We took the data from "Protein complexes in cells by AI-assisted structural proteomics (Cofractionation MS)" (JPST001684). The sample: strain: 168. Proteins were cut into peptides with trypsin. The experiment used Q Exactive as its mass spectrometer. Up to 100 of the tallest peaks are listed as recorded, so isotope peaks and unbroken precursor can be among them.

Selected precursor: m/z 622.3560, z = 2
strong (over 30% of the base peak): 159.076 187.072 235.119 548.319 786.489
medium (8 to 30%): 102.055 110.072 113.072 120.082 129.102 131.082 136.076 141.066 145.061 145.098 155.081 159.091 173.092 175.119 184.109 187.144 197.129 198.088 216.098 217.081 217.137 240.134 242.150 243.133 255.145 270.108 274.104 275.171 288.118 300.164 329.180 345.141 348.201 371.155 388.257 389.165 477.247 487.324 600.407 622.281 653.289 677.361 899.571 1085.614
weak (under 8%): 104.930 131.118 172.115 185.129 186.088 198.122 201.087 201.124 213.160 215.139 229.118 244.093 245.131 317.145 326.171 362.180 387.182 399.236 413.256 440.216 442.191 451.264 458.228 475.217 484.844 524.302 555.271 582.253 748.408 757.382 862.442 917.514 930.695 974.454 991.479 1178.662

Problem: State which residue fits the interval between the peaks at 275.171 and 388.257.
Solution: The match is leucine or isoleucine (L/I): gap 113.086, residue mass 113.084.

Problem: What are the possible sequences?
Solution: ASGELWIVIQK (very high)

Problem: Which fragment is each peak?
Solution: {"275.171": "y2", "388.257": "y3", "487.324": "y4", "600.407": "y5", "786.489": "y6", "899.571": "y7", "159.076": "b2", "216.098": "b3", "345.141": "b4", "458.228": "b5", "757.382": "b7", "129.102": "y1-H2O", "141.066": "b2-H2O", "198.088": "b3-H2O", "440.216": "b5-H2O", "131.082": "a2", "317.145": "a4", "274.104": "int. SGE", "399.236": "int. WIV", "413.256": "int. LWI", "102.055": "E immonium", "159.091": "W immonium"}

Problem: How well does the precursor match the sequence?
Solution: theoretical_mz=622.3559; error=+0.2 ppm.

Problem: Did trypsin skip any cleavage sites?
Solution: None present.